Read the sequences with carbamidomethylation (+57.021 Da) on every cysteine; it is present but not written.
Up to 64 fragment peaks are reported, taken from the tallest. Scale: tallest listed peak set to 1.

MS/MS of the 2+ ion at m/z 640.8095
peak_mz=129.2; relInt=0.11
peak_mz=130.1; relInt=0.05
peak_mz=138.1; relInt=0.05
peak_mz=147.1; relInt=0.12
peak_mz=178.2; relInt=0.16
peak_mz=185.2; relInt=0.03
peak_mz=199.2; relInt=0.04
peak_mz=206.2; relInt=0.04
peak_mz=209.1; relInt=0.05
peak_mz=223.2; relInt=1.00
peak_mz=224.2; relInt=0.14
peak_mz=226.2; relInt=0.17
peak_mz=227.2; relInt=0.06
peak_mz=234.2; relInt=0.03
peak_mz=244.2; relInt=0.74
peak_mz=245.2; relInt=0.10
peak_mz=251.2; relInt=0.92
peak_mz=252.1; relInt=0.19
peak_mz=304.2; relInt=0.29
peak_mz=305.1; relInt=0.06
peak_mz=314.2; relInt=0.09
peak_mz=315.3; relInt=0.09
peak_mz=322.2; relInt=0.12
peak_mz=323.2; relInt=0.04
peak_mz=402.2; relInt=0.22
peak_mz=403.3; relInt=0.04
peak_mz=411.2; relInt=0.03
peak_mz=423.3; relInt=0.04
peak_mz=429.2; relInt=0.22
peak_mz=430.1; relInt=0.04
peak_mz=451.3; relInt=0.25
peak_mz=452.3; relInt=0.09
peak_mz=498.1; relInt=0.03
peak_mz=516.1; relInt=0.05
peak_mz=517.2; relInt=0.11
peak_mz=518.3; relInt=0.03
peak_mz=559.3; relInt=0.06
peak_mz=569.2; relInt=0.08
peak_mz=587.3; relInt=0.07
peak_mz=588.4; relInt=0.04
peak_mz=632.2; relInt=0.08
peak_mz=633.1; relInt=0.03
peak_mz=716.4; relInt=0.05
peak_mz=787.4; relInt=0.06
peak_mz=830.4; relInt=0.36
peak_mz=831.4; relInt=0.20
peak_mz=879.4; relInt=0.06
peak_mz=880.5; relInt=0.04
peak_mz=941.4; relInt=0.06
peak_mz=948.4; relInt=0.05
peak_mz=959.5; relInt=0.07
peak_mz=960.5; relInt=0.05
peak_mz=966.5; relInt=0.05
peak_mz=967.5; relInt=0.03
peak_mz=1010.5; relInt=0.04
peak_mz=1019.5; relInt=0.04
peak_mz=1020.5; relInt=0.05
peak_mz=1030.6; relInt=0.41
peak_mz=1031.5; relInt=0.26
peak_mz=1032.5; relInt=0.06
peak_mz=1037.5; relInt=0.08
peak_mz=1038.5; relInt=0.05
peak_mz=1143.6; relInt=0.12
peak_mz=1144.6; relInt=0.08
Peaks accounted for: 223.2: a2 | 251.2: b2 | 244.2: y2 | 1030.6: y10 | 830.4: y8 | 304.2: b3-H2O | 1031.5: y10 13C | 451.3: b4 | 402.2: y4 | 831.4: y8 13C | 226.2: y2-H2O | 322.2: b3 | 1143.6: y11 | 147.1: y1 | 129.2: y1-H2O | 517.2: y5 | 315.3: y3 | 452.3: b4 13C | 1144.6: y11 13C | 1037.5: b10 | 959.5: y9 | 941.4: y9-H2O | 879.4: b8 | 1038.5: b10 13C | 716.4: y7-NH3 | 966.5: b9 | 960.5: y9 13C | 948.4: b9-H2O | 423.3: a4 | 403.3: y4 13C | 1019.5: b10-H2O | 967.5: b9 13C | 518.3: y5 13C | 234.2: b2-NH3
Top hit: HLAEPTDDSAPK
Match confidence: 0.99
Lower-ranked matches: -
Calculated monoisotopic mass: 1279.6044 Da | Mass error: +0.0 ppm | Matched intensity: 75% | Backbone bonds with an ion: 9 of 11 | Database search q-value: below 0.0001 | From protein: ATP synthase subunit b-delta (atpFH, A0R203) | Species: Mycolicibacterium smegmatis | Precursor neutral mass: 1279.604 Da

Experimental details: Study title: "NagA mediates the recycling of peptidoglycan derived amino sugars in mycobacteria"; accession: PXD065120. Species: Mycolicibacterium smegmatis. Sample details: material: whole cells; medium: Middlebrook 7H9; time: mid-exponential phase (OD600 0.8); genotype: wild type. Proteolytic enzyme: trypsin. MS used: Orbitrap Fusion. Fragment masses are of low resolution, good to about 0.5 m/z.